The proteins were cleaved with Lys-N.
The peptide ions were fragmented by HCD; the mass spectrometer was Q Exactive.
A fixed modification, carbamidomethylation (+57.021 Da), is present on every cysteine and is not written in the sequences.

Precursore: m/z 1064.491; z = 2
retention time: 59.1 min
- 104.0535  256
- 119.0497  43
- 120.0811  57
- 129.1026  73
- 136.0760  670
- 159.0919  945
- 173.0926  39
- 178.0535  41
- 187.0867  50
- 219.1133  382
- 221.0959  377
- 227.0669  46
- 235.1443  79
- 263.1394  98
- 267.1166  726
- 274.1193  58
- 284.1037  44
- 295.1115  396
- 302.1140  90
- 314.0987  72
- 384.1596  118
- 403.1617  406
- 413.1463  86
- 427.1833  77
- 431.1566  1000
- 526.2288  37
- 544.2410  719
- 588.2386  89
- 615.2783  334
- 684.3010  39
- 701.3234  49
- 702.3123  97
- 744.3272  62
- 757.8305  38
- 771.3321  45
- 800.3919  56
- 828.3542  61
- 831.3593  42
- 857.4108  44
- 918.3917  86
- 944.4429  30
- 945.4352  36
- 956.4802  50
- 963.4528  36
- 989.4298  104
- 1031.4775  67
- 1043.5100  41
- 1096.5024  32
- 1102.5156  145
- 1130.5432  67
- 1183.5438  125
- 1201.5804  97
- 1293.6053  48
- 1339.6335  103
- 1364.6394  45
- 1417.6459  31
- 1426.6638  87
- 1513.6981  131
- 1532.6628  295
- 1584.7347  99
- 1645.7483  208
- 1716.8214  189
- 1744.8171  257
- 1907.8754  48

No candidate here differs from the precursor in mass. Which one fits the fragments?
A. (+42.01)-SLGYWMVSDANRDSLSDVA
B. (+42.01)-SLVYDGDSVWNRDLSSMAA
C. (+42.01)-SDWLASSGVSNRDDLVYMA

C, namely (+42.01)-SDWLASSGVSNRDDLVYMA.

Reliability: very high
Peak identities: 104.05 (immonium M), 136.08 (immonium Y), 159.09 (immonium W), 221.10 (y2), 227.07 (b2-H2O), 235.14 (int. VY-CO), 263.14 (int. VY), 267.12 (int. YM-CO), 274.12 (int. DW-CO), 295.11 (int. YM), 302.11 (int. DW), 384.16 (y3), 403.16 (a3), 413.15 (b3-H2O), 431.16 (b3), 526.23 (b4-H2O), 544.24 (b4), 615.28 (b5), 684.30 (b6-H2O), 702.31 (b6), 757.83 (b14-H2O^2+), 771.33 (b7-H2O), 828.35 (b8-H2O), 945.44 (b9), 1096.50 (y9), 1183.54 (y10), 1339.63 (y12), 1417.65 (b13), 1426.66 (y13), 1513.70 (y14), 1532.66 (b14), 1584.73 (y15), 1645.75 (b15), 1716.82 (a16), 1744.82 (b16), 1907.88 (b17)